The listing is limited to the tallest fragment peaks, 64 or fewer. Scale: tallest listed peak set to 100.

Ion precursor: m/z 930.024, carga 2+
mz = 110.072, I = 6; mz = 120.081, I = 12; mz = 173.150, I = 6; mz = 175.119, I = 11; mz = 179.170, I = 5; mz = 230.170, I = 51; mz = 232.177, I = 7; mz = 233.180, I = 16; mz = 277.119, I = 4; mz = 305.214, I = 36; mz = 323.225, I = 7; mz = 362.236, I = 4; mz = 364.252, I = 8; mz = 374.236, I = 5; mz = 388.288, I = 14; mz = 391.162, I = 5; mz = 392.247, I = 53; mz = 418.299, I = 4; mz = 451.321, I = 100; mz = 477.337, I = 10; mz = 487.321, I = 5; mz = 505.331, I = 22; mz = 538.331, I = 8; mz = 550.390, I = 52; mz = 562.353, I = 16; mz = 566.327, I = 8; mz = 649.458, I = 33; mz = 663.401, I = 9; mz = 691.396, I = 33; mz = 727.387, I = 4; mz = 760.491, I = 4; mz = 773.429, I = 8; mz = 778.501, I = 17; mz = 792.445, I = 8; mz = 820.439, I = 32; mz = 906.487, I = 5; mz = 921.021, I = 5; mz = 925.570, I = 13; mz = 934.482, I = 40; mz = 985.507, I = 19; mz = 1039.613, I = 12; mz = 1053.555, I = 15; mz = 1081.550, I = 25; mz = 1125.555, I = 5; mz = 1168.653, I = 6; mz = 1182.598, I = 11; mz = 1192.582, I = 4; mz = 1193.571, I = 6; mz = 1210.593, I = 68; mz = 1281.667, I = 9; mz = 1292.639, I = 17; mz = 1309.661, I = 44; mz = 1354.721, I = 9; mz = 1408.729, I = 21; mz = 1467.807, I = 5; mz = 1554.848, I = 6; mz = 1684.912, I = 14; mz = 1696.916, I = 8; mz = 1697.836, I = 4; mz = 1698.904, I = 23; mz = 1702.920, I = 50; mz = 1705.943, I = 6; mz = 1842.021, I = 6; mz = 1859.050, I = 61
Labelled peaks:
* 451.321 = y1 +K[TMTpro]
* 550.390 = y2 +V
* 649.458 = y3 +V
* 778.501 = y4 +E
* 925.570 = y5 +F
* 1039.613 = y6 +N
* 1168.653 = y7 +E
* 1354.721 = y9 +GE
* 1467.807 = y10 +L
* 392.247 = b1 +[TMTpro]-S
* 505.331 = b2 +L
* 562.353 = b3 +G
* 691.396 = b4 +E
* 820.439 = b5 +E
* 934.482 = b6 +N
* 1081.550 = b7 +F
* 1210.593 = b8 +E
* 1309.661 = b9 +V
* 1408.729 = b10 +V
* 760.491 = y4-18
* 487.321 = b2-18
* 1192.582 = b8-18
* 1193.571 = b8-17
* 1292.639 = b9-17
* 364.252 = a1
* 477.337 = a2
* 663.401 = a4
* 792.445 = a5
* 906.487 = a6
* 1053.555 = a7
* 1182.598 = a8
* 1281.667 = a9
* 921.021 = precursor-18(2+)
* 1859.050 = precursor
* 277.119 = internal FE
* 391.162 = internal ENF
* 120.081 = immonium F
* 305.214 = cleaved tag
Candidate sequences:
  [TMTpro]-SLGEENFEVVK[TMTpro] - very strong, 99%
Modifications: a TMTpro tag on the N-terminus and a TMTpro tag on K11
Protein match: Matrilin-2 (MATN2, O00339)
Organism: Homo sapiens
Observed mass: 1858.033 Da
Residues whose order the peaks leave open: none

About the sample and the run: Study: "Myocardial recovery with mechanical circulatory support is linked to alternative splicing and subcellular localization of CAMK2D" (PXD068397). Biological source: Homo sapiens. Protease used: trypsin. The instrument in this experiment was Q Exactive HF-X. Fragments with a clear isotope pattern were recalculated as singly charged ions.